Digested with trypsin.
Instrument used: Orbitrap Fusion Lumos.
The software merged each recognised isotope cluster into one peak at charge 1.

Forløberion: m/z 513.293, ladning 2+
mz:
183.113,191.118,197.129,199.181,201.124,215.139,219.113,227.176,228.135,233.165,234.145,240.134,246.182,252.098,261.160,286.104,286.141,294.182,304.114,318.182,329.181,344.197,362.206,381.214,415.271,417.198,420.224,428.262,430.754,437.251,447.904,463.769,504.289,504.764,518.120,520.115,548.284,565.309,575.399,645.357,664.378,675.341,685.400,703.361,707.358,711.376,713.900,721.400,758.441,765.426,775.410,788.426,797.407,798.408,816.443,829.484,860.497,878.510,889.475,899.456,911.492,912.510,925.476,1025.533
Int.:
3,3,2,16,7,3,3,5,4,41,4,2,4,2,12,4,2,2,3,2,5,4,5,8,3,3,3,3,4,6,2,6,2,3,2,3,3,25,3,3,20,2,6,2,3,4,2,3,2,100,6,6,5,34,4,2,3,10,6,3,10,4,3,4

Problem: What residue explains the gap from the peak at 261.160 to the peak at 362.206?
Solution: Delta = 101.046; match: threonine (T) (residue mass 101.048).

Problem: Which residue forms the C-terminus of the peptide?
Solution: Arginine, R.

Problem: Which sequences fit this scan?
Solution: FLTVQYVR
Conf.: 99%

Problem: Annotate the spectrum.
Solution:
183.113  internal TV-H2O
197.129  internal LT-H2O
201.124  internal TV
215.139  internal LT
228.135  internal VQ
233.165  a(2)
261.160  b(2)
329.181  internal TVQ
344.197  b(3)-H2O
362.206  b(3)
420.224  y(3)-NH3
430.754  y(7)-H2O 2+
437.251  y(3)
504.289  precursor-H2O 2+
548.284  y(4)-NH3
565.309  y(4)
664.378  y(5)
765.426  y(6)
860.497  y(7)-H2O
878.510  y(7)

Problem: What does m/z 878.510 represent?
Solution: At m/z 878.510: y(7), corresponding to the last 7 residues (LTVQYVR), charge 1+.

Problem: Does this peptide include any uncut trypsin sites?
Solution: Missed cleavages: none.